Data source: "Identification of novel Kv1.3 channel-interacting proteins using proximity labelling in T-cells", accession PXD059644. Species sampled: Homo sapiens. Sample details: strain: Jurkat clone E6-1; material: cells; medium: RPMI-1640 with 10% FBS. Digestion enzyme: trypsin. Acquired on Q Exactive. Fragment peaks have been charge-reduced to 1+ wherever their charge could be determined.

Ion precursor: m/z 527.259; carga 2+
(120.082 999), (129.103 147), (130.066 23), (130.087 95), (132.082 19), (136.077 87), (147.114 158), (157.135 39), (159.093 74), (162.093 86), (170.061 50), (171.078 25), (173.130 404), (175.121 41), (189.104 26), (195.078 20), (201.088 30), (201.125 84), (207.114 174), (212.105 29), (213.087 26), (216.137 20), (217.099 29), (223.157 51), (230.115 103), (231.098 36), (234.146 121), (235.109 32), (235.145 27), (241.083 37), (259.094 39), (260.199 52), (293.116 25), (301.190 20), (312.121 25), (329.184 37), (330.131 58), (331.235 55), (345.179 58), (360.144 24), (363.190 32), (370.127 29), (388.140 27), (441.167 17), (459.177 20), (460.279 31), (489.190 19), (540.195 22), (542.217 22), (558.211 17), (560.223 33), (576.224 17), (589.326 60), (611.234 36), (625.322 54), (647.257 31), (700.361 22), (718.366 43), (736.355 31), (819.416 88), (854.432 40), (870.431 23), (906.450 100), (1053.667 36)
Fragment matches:
y1	147.114
y2	260.199
y3	331.235
b2	231.098
b3	360.144
b4	489.190
b5	560.223
y1-H2O	129.103
y1-NH3	130.087
b2-H2O	213.087
b5-H2O	542.217
imm(Y)	136.077
Proposed peptides:
* TEEEAYALK (probable)
Calculated monoisotopic mass: 1052.5026 Da; Bond coverage: 7 of 8; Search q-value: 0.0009; From protein: Carboxypeptidase A6 (CPA6, Q8N4T0); Observed mass: 1052.503 Da; Order not fixed by the main ion series: T1-E2